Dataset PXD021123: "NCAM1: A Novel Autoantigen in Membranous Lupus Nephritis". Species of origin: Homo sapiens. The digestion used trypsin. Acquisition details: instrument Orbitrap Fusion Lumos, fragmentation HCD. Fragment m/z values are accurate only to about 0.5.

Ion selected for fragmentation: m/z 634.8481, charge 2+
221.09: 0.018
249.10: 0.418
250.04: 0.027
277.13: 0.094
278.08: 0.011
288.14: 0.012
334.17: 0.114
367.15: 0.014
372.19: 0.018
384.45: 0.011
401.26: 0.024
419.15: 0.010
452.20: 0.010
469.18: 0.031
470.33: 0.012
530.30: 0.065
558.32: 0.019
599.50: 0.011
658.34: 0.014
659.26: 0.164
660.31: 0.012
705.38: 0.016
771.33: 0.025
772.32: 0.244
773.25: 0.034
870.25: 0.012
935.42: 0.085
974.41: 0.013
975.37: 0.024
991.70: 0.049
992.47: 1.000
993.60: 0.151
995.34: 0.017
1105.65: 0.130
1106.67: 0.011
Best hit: YLGYLEQ[Deamidated]LLR
Chance of being right: 90%
Close rivals: -
Chemical formula: C60H93N13O17
Monoisotopic mass: 1267.6812 Da
Mass error: +0.3 ppm
Intensity explained: 90%
Bond coverage: 8 of 9
Source protein: Alpha-S1-casein (CSN1S1, P02662)
Position in protein: 106-115
Precursor neutral mass: 1267.682 Da
Residues the ladder does not order: L9-R10
Peak identities: 288.14 y2, 401.26 y3, 530.30 y4, 659.26 y5, 772.32 y6, 935.42 y7, 992.47 y8, 1105.65 y9, 277.13 b2, 334.17 b3, 975.37 y8-NH3, 249.10 a2, 469.18 a4, 660.31 y5 M+1, 773.25 y6 M+1, 993.60 y8 M+1, 1106.67 y9 M+1